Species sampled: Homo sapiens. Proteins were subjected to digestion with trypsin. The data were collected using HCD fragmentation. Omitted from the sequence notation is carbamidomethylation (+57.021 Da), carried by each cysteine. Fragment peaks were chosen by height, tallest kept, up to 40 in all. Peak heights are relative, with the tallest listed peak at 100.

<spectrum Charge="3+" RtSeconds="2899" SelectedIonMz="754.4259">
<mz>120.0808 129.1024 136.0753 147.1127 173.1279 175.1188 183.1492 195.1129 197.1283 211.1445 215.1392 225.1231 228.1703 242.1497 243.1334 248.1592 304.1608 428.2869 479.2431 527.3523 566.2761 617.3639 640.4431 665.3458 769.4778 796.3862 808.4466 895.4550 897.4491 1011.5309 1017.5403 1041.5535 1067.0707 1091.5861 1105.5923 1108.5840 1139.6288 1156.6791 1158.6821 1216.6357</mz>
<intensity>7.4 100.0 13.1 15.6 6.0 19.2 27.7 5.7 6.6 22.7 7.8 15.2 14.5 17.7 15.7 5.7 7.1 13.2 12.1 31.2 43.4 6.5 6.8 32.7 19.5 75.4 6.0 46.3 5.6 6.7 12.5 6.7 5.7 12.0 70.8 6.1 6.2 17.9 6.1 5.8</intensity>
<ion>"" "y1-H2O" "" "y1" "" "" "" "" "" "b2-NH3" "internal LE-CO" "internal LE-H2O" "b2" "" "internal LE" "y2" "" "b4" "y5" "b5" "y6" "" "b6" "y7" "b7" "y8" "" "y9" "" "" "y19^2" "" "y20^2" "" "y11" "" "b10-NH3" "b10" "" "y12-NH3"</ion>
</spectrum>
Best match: KVSLVLEKMQPLVMVSSGSTK (0.99)
Modified residues: none; Chemical formula: C99H177N25O30S2; Mass error: +1.1 ppm; Share of listed intensity explained: 78%; Organism: Homo sapiens; Order not shown by the fragments: S3-L4, K8-Q10, P11-L12, S17-S19